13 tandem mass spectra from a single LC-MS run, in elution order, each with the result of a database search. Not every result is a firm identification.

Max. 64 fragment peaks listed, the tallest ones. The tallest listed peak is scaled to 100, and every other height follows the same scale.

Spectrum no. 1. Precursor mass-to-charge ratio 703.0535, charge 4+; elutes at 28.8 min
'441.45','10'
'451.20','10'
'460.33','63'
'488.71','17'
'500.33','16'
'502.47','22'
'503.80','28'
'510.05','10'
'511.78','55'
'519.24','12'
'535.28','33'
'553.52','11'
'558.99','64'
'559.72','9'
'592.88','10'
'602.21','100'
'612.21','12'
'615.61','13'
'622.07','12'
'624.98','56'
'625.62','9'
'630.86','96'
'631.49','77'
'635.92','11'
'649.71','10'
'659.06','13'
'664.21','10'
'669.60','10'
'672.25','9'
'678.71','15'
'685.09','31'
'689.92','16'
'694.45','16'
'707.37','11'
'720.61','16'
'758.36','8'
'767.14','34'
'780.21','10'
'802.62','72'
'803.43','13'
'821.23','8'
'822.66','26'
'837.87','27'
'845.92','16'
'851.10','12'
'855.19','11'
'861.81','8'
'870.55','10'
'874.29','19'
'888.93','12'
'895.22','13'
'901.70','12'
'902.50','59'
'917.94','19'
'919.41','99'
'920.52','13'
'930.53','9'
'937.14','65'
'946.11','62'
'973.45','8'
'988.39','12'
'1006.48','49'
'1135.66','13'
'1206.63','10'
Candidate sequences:
  (cam)-RGGGDEESGEHHQVAAESPDSTDEQK	0.55
  RGGGD(cam)EESGEHHQVAAESPDSTDEQK	0.05
Ion assignments, assuming the first: y8++ = 460.33; b5 = 500.33; y9++ = 503.80; b14+++ = 511.78; y4 = 519.24; b15+++ = 535.28; b16+++ = 558.99; b17+++ = 602.21; y19+++ = 685.09; y6 = 707.37; b7 = 758.36; b14++ = 767.14; b15++ = 802.62; b16++ = 837.87; b9 or b17++ = 902.50; y8 = 919.41; y8 isotope = 920.52; b18-H2O++ = 937.14; b18++ = 946.11; y9 = 1006.48; y10 = 1135.66; y11 = 1206.63

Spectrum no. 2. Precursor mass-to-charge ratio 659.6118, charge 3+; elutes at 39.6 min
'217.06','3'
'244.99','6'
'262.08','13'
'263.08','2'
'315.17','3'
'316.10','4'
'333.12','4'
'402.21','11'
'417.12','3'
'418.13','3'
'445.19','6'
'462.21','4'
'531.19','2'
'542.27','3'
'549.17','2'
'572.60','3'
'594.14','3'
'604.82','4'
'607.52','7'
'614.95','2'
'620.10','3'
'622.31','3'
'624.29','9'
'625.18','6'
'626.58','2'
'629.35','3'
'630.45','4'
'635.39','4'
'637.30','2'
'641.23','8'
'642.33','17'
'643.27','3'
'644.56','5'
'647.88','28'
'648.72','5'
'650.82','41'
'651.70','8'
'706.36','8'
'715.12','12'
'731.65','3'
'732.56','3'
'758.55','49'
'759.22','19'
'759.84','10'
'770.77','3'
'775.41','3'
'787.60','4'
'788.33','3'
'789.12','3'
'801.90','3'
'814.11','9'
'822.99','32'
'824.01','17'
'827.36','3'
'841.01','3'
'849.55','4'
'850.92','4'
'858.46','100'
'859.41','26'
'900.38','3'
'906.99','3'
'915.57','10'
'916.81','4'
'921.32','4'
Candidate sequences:
  FNAESQGC(cam)NH(cam)EEDAGVR	0.60
  FNAESQGC(cam)NHE(cam)EDAGVR	0.05
Ion assignments, assuming the first: b2 = 262.08; b3 = 333.12; y4 = 402.21; b4 = 462.21; b5-H2O = 531.19; y9++ = 542.27; y10++ = 622.31; y11++ = 650.82; y12++ = 715.12; y13++ = 758.55; y7 = 775.41; y14-H2O++ = 814.11; y14++ = 822.99; y15++ = 858.46; y16++ = 915.57

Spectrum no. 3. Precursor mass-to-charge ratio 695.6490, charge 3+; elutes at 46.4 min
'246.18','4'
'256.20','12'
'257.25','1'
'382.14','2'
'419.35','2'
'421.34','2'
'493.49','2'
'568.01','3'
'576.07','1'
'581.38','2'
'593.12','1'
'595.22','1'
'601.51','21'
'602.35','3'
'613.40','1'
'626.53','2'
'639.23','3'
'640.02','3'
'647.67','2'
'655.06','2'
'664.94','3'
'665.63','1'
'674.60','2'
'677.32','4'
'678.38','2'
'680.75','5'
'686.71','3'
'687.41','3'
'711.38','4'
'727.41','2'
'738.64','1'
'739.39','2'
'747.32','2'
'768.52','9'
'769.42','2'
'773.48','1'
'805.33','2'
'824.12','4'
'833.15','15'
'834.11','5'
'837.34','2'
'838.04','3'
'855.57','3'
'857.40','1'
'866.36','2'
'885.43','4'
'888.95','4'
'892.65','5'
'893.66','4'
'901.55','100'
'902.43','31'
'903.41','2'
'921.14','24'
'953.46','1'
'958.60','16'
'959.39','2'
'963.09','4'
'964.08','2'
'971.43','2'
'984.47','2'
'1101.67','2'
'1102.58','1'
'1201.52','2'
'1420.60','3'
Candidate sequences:
  (cam)-IIHEDGYSEEEC(cam)KQYK	0.65
Ion assignments: a2 = 256.20; y15+++ = 639.23; y12++ = 768.52; y13++ = 833.15; y6 = 855.57; b7 = 885.43; y14++ = 901.55; y11 = 1420.60

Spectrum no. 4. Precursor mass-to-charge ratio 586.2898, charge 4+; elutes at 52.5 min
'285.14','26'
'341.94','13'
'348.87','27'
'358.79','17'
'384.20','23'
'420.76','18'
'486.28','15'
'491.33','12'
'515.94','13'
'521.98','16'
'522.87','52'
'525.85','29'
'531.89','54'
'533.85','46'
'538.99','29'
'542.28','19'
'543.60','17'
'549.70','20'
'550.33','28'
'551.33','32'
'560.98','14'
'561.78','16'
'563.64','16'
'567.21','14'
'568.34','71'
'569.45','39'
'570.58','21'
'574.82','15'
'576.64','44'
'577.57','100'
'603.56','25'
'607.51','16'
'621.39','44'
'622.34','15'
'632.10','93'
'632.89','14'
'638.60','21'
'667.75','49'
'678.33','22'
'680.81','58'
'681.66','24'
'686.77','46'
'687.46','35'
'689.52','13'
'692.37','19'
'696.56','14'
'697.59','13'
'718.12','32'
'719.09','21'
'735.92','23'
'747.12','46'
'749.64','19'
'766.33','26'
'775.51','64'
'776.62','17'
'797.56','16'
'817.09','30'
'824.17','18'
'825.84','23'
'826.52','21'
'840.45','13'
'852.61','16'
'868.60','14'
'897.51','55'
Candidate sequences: no reliable match

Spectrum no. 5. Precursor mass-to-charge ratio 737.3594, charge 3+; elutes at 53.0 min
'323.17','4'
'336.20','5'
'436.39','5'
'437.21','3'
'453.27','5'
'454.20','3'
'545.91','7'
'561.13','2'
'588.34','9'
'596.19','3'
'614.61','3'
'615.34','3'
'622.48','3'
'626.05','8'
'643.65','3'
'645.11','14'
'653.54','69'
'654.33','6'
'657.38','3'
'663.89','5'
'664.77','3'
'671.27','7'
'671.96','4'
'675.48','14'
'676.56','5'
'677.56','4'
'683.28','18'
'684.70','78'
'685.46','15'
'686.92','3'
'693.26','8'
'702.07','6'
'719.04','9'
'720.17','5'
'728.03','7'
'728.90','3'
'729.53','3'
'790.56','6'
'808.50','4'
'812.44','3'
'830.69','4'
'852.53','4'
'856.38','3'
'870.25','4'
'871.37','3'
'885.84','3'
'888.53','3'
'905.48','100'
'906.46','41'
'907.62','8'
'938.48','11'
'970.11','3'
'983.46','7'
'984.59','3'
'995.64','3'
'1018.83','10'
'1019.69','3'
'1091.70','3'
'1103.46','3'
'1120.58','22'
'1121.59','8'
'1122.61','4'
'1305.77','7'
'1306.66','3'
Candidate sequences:
  YGDYNKEIHK(cam)PGYLANDR	0.85
Ion assignments: b3 = 336.20; y8++ = 453.27; y9++ = 545.91; y5 = 588.34; b5-NH3 = 596.19; b10-NH3++ = 645.11; b10++ = 653.54; y17+++ = 683.28; y7 = 808.50; y14++ = 856.38; y8 = 905.48; y8 isotope = 906.46; b8 = 983.46; b8 isotope = 984.59; y16++ = 995.64; b17++ = 1018.83; b9-NH3 = 1103.46; b9 = 1120.58; b9 isotope = 1121.59; b10 = 1305.77; b10 isotope = 1306.66

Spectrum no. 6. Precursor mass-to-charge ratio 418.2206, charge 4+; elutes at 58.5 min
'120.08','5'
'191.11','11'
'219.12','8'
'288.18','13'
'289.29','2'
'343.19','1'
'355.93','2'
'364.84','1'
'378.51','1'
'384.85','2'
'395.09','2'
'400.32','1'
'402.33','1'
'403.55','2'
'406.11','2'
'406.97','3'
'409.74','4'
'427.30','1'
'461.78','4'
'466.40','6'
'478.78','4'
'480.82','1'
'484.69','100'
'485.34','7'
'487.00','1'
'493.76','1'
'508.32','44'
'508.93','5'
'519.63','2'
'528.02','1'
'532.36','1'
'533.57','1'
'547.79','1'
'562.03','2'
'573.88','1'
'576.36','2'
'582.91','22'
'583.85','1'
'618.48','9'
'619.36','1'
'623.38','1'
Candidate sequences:
  FAGDKGYLTK(cam)EDLR	0.55
  FAGDKGYLTKE(cam)DLR	0.05
Ion assignments, assuming the first: a2 = 191.11; b2 = 219.12; y2 = 288.18; y7++ = 466.40; y12+++ = 484.69; y13+++ = 508.32

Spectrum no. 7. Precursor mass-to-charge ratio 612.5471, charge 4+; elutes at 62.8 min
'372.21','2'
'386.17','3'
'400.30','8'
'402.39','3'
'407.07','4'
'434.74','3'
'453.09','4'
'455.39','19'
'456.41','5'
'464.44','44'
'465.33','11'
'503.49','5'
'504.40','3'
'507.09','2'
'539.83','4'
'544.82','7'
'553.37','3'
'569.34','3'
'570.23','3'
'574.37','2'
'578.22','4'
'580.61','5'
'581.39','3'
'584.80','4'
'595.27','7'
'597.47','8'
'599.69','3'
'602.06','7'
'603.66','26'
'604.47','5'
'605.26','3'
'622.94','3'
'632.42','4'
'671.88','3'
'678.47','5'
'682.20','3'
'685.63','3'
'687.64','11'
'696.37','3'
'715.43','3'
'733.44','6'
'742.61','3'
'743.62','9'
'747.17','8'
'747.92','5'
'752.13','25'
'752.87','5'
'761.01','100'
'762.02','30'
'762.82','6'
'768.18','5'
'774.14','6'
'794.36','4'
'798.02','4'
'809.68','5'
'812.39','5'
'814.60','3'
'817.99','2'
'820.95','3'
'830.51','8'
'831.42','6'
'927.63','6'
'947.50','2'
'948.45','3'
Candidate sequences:
  NRDFVH(cam)FDDTSEPPTETVRK	0.25
  (cam)-NRDFVHFDDTSEPPTETVRK	0.25
  NRDFVHFD(cam)DTSEPPTETVRK	0.15
Ion assignments, assuming the first: b3 = 386.17; y3 = 402.39; y8++ = 464.44; y4 = 503.49; b11-H2O++ = 687.64; y6 = 733.44; b12-H2O++ = 752.13; b12++ = 761.01; y7 = 830.51; y8 = 927.63

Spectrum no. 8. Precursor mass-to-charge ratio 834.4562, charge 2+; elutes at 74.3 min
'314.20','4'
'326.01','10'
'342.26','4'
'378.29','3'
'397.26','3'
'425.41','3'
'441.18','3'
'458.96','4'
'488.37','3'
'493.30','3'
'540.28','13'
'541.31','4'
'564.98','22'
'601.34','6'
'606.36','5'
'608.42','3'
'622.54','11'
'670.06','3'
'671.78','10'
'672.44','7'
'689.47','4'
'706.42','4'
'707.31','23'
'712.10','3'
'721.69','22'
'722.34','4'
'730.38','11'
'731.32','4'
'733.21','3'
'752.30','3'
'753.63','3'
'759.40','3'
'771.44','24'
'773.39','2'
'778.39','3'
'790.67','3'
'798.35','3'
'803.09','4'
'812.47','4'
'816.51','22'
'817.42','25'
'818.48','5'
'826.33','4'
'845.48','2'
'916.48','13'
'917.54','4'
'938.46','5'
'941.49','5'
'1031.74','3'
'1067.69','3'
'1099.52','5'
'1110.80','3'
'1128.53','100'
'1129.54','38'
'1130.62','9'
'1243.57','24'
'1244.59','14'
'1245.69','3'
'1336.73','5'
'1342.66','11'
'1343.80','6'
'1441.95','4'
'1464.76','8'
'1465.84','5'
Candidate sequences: none found

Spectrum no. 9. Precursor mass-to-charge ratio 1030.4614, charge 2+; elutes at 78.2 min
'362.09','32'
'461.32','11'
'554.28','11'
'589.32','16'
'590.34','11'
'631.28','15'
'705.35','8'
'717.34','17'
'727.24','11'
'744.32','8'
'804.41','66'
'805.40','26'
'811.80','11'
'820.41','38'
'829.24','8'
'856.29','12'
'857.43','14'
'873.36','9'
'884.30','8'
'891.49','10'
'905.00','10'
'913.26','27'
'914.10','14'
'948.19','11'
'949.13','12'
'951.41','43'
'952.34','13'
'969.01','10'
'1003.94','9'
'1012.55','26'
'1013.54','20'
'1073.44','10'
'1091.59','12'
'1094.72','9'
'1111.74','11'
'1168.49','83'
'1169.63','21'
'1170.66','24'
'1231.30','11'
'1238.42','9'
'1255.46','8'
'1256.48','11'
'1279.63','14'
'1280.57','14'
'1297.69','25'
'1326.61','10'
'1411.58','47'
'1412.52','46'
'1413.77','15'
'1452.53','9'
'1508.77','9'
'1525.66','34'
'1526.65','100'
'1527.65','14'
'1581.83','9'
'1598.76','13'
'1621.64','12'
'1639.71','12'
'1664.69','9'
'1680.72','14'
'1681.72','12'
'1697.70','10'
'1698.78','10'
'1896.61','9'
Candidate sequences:
  FSGELNNEGC(cam)FSQQVNTK as its M+1 isotope	0.60
  FSGELNN(deam)EGC(cam)FSQQVNTK	0.15
  FSGELN(deam)NEGC(cam)FSQQVNTK	0.10
Ion assignments, assuming the first: y3 = 362.09; y4 = 461.32; y5 = 589.32; b6-NH3 = 631.28; y6 = 717.34; b7-H2O = 744.32; y7 = 804.41; y7 isotope = 805.40; b8-H2O = 873.36; y15++ = 884.30; b8 = 891.49; y8 = 951.41; y8 isotope = 952.34; y10 = 1168.49; y10 isotope = 1169.63; b11-NH3 = 1238.42; b11 = 1255.46; y11-H2O = 1279.63; y11-NH3 = 1280.57; y11 = 1297.69; y12 = 1411.58; y12 isotope = 1412.52; b13-H2O = 1452.53; y13 = 1525.66; b14 = 1598.76; y14-NH3 = 1621.64; b15-NH3 = 1680.72; b15-NH3 isotope = 1681.72; b15 = 1697.70; b15 isotope = 1698.78

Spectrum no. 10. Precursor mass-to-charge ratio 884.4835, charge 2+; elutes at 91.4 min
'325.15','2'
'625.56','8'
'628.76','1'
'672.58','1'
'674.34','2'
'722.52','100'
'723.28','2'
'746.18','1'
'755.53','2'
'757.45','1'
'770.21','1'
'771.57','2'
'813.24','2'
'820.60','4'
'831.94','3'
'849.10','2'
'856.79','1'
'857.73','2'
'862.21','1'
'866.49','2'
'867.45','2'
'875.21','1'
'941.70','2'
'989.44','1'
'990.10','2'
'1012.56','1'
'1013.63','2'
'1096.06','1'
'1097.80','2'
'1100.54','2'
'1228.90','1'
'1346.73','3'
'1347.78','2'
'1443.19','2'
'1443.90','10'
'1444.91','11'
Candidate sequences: unidentified

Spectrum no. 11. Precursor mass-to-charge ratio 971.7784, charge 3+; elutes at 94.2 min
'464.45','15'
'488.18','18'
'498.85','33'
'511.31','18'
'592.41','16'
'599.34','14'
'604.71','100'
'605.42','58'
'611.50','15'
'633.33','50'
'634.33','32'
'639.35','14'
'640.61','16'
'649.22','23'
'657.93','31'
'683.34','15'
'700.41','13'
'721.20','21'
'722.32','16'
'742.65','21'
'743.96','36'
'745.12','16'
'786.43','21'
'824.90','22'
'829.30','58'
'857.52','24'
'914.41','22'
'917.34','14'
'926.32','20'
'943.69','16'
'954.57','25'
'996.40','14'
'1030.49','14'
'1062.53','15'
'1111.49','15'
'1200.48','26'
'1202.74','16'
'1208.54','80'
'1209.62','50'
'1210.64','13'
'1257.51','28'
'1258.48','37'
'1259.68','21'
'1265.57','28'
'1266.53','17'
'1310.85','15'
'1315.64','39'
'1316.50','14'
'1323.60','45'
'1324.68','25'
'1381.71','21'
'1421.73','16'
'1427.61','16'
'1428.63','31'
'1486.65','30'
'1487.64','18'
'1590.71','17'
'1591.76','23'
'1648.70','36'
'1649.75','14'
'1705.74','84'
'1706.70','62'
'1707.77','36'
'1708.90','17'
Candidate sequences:
  (cam)-ARPEGAFQNNDGLYDPDC(cam)DEKGLFK	0.65
Ion assignments: y8++ = 498.85; b4 = 511.31; y5 = 592.41; y10++ = 604.71; b6 = 639.35; b12++ = 657.93; y12++ = 743.96; b7 = 786.43; y14++ = 829.30; b8 = 914.41; y16++ = 943.69; y8 = 996.40; b18-H2O++ = 1030.49; y9 = 1111.49; y10 = 1208.54; y10 isotope = 1209.62; b11 = 1257.51; b23++ = 1310.85; y11 = 1323.60; y11 isotope = 1324.68; b13 = 1427.61; y12 = 1486.65; y12 isotope = 1487.64; b14 = 1590.71; b15 = 1705.74; b15 isotope = 1706.70

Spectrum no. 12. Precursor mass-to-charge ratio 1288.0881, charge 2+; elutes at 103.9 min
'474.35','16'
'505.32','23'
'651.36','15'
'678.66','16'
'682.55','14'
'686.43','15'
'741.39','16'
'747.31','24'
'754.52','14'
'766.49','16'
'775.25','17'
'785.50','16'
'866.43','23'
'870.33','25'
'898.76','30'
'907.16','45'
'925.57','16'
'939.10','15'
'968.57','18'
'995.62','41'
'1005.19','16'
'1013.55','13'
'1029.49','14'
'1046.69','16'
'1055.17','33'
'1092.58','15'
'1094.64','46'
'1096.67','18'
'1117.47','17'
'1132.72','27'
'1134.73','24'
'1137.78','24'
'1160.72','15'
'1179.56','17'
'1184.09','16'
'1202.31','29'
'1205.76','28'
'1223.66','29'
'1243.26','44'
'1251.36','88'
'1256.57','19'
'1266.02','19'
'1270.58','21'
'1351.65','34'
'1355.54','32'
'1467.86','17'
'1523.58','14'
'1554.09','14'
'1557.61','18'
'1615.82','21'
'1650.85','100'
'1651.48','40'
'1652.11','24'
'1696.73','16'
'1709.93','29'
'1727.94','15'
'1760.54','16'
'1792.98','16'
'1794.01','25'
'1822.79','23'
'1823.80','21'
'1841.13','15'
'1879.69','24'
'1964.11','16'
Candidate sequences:
  (cam)-DEFTNTC(cam)PSDKEVEIAYSDVAK	0.70
  D(cam)EFTNTC(cam)PSDKEVEIAYSDVAK	0.10
Ion assignments, assuming the first: y6 = 682.55; b12++ = 741.39; b6-H2O = 747.31; y8 = 866.43; b7 = 925.57; y9 = 995.62; y18++ = 1013.55; y19-H2O++ = 1055.17; b9-NH3 = 1092.58; y10 = 1094.64; y20++ = 1137.78; b20++ = 1179.56; y21++ = 1202.31; y11 = 1223.66; y12 = 1351.65; y15 = 1650.85; b14 = 1709.93; b15 = 1822.79; b15 isotope = 1823.80

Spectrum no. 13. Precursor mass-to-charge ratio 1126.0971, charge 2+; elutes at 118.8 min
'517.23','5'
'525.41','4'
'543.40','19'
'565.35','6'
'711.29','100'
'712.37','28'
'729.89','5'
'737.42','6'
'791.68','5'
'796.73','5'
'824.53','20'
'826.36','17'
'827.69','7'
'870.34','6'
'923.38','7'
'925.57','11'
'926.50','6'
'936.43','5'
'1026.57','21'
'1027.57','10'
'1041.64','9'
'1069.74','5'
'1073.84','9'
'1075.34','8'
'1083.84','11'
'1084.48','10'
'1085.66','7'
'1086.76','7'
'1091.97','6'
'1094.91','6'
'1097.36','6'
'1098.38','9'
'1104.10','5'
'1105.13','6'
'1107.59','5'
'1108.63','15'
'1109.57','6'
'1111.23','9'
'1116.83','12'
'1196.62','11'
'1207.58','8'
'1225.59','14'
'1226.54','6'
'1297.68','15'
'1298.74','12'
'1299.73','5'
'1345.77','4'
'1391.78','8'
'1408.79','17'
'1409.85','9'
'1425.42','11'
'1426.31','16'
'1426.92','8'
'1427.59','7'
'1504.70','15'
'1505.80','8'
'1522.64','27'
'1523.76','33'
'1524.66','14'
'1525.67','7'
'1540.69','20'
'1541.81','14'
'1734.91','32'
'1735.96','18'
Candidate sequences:
  N(deam)GESQPLVQTAVTTIPAPADLK	0.90
Ion assignments: b5 = 517.23; y5 = 543.40; y7 = 711.29; y7 isotope = 712.37; y8 = 824.53; b8 = 826.36; y9 = 925.57; b9-H2O = 936.43; y10 = 1026.57; y10 isotope = 1027.57; y11-H2O = 1107.59; p-H2O++ = 1116.83; y12 = 1196.62; b12-H2O = 1207.58; b12 = 1225.59; b12 isotope = 1226.54; y13 = 1297.68; y13 isotope = 1298.74; y14-NH3 = 1408.79; y14-NH3 isotope = 1409.85; b14 = 1427.59; b15-H2O = 1522.64; b15-NH3 = 1523.76; b15-NH3 isotope = 1524.66; b15 = 1540.69; b15 isotope = 1541.81; y17 = 1734.91; y17 isotope = 1735.96

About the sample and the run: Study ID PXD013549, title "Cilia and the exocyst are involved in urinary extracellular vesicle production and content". Sample source (organism): Canis lupus familiaris. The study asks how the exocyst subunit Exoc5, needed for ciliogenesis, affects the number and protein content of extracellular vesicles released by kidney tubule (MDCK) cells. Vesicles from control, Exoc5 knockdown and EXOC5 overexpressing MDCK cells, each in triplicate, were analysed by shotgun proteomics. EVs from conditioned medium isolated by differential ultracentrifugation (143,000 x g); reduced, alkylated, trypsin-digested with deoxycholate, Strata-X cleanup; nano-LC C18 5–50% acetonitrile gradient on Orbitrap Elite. Sample conditions: strain: MDCK; material: extracellular vesicles from conditioned medium; medium: MEM with 5% exosome-depleted FBS; extract: ultracentrifugation pellet, tryptic digest. Protease used: trypsin. Source instrument: LTQ Orbitrap Elite. Fragment tolerance: 0.5 m/z.